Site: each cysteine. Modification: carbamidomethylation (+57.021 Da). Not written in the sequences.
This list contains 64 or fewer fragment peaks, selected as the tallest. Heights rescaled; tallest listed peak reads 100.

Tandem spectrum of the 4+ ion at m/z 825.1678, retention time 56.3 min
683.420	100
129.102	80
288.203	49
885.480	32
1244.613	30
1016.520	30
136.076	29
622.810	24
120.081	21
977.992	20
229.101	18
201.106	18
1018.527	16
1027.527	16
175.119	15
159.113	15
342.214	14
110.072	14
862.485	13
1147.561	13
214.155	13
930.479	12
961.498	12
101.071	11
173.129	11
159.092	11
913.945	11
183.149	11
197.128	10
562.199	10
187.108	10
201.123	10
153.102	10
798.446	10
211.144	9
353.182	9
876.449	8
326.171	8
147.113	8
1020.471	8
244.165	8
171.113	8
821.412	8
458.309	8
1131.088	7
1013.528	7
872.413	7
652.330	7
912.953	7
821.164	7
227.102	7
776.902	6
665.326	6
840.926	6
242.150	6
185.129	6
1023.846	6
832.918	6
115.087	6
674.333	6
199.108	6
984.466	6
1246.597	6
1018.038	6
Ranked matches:
1) QLQESLSHNPELGLAQGSFAFIHKDFDIR (prob. 90%)
Modified residues: none | Elemental formula: C148H225N41O45 | Calculated mass: 3296.6578 Da | Precursor mass error: -4.8 ppm | Matched intensity: 27% | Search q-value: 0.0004 | Neutral mass: 3296.642 Da | Residues whose order the peaks leave open: Q1-L2, Q3-N9, P10-E11, G13-L14, G17-I22, H23-K24, D25-D27
Marked peaks:
ion	m/z
y(1)	175.12
y(2)	288.20
y(5)	665.33
y(7)	930.48
y(13)++	776.90
y(14)++	840.93
y(15)++	876.45
y(17)++	961.50
y(18)++	1018.04
y(20)++	1131.09
b(2)	242.15
b(3)-NH3	353.18
b(9)-NH3	1020.47
b(23)-NH3++	1244.61
a(1)	101.07
a(2)	214.16
a(3)	342.21
imm. H	110.07
imm. F	120.08

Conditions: Peptides were produced with trypsin as the protease. Instrument used: Q Exactive HF-X.